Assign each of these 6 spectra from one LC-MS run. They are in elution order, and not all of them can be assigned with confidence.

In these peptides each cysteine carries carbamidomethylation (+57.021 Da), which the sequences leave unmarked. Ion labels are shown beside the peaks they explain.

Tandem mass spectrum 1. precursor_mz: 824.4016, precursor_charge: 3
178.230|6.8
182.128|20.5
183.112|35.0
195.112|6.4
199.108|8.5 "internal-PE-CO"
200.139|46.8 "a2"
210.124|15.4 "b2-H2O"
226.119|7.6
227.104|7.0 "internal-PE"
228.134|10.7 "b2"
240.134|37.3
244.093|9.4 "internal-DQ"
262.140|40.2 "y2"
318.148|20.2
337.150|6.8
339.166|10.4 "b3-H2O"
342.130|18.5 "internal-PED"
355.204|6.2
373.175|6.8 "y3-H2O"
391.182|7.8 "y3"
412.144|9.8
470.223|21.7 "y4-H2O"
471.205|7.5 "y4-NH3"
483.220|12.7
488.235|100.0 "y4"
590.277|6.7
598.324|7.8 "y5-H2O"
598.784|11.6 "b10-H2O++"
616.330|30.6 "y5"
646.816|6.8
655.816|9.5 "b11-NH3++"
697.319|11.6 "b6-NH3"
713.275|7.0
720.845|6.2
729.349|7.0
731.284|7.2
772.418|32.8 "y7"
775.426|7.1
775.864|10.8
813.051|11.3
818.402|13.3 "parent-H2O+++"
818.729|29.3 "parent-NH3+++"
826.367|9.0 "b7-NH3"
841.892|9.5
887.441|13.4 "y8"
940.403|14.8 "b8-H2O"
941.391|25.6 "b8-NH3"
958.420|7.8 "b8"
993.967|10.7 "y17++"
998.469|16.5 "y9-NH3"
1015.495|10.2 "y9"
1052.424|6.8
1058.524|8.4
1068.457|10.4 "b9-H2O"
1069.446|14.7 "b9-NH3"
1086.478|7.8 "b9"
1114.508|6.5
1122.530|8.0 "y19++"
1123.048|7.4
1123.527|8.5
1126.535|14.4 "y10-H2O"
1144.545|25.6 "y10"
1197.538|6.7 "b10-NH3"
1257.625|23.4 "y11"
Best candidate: QVEKNDEDQKIEQDGVKPEDK - 0.99
Bonds covered: 13 of 20

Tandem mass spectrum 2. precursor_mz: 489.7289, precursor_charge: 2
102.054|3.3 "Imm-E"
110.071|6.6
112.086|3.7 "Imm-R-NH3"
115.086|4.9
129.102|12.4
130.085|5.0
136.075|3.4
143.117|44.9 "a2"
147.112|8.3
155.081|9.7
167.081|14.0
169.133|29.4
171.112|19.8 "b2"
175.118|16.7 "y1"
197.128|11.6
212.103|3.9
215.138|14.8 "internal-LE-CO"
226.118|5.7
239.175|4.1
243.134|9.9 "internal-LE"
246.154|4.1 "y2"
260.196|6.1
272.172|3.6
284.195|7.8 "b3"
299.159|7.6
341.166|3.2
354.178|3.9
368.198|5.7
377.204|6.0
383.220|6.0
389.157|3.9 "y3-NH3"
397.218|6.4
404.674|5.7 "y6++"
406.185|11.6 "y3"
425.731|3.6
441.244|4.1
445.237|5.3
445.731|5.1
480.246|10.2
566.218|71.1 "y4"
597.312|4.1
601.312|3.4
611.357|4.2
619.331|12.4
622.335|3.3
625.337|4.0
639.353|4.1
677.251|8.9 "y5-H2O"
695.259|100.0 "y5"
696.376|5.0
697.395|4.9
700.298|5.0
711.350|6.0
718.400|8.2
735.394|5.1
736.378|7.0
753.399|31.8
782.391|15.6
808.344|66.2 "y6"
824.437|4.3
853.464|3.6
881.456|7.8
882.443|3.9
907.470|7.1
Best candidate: GLLECCAR - 0.99
Bonds covered: 6 of 7

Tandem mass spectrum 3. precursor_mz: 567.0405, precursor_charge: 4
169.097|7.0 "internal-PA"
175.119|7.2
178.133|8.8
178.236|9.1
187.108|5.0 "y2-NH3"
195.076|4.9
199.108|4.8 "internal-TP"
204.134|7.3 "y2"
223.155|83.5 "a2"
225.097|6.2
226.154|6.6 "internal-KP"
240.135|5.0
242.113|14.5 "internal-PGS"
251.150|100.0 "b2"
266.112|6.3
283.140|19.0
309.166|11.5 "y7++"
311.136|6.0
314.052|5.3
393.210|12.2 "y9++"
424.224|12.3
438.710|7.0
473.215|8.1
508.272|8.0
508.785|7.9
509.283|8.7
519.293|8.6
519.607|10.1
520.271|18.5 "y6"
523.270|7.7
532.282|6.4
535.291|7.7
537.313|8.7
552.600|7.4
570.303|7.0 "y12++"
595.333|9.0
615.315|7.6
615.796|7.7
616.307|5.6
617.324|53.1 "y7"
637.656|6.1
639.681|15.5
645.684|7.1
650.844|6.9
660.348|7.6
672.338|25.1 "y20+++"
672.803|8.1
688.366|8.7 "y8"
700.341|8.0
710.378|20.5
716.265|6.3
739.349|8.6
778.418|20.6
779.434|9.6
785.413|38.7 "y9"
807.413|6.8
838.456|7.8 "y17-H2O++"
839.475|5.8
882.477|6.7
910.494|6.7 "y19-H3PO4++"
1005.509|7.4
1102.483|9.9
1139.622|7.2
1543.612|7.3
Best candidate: HLPGS[Phospho]PSIRTPEKPAPGSATGK - 0.50; or HLPGSPSIRT[Phospho]PEKPAPGSATGK - 0.20; or HLPGSPS[Phospho]IRTPEKPAPGSATGK - 0.20
Same sequence; the site is what is uncertain.

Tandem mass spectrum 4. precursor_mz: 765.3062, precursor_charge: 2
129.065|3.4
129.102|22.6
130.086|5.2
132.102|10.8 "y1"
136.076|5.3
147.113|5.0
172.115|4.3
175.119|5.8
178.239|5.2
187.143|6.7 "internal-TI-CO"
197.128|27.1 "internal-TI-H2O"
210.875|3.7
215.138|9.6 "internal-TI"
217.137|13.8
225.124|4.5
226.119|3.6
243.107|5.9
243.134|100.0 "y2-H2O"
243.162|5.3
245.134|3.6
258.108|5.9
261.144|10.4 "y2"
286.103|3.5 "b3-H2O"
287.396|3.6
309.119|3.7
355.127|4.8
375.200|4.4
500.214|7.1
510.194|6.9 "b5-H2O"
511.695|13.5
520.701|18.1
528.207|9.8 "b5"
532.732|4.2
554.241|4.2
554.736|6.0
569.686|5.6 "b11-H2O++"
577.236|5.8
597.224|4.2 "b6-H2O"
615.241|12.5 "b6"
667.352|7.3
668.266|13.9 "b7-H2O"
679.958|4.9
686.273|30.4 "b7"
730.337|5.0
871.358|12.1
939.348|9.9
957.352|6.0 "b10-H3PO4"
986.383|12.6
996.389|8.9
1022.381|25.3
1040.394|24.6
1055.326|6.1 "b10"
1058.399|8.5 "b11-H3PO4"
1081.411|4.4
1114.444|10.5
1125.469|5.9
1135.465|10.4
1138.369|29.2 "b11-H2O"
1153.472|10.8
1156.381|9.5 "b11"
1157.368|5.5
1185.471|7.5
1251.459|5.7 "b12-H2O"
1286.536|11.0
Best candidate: SSESHSAS[Phospho]SDTIEL - 0.65; or SSESHSASS[Phospho]DTIEL - 0.30
Same sequence; the site is what is uncertain.
Probably co-isolated: MLTAQDMSYDEAR/2 at m/z 765.83, with y1 175.119, b2 245.134, y3 375.200, y7 871.358, y8 986.383, y9 1114.444, y11 1286.536

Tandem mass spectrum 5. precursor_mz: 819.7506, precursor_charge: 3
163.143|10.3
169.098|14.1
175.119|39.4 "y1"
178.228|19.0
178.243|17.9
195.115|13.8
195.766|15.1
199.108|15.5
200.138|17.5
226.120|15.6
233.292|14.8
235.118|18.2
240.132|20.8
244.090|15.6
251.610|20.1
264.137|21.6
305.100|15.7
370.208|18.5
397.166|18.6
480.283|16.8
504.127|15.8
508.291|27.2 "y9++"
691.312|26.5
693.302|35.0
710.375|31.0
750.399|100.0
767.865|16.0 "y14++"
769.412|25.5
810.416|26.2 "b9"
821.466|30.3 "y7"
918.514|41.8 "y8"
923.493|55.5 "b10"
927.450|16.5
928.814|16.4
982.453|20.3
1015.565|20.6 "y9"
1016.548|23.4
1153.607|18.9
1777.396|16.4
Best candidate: ASGSHGSLLLPPASS[Phospho]PPPPQVPQR - 0.70; or ASGSHGSLLLPPAS[Phospho]SPPPPQVPQR - 0.20
Same sequence; the site is what is uncertain.

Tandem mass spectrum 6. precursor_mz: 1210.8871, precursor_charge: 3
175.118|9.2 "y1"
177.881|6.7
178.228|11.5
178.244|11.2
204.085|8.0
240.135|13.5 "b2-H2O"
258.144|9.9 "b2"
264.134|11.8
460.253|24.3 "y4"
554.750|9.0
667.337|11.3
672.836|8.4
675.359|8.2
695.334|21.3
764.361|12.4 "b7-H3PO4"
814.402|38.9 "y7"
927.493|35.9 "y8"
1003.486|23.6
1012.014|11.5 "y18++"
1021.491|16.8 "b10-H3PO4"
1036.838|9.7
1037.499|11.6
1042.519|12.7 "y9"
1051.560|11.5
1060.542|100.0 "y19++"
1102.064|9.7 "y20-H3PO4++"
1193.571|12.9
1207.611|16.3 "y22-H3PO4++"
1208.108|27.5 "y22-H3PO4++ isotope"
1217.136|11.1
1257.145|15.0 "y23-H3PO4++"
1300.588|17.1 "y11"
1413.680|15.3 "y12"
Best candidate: EKS[Phospho]PPDQSAVPNT[Phospho]PPSTPVKLEEDLPQEPTSR - 0.80; or EKSPPDQS[Phospho]AVPNT[Phospho]PPSTPVKLEEDLPQEPTSR - 0.10
Same sequence; the site is what is uncertain.

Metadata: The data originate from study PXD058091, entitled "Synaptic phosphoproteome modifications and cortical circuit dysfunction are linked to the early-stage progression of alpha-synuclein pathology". Taxon: Mus musculus. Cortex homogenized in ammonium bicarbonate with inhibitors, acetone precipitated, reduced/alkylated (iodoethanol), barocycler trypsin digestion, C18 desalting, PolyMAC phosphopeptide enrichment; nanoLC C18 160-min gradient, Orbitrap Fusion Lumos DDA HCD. Recorded for this sample: strain: C57; material: sensorimotor cortex homogenate; treatment: alpha-synuclein preformed fibrils; time: 3 months post-injection; extract: phosphopeptide enrichment (PolyMAC). The peptides come from proteins digested with trypsin. Mass spectrometer: Orbitrap Fusion Lumos. Fragmentation method: HCD.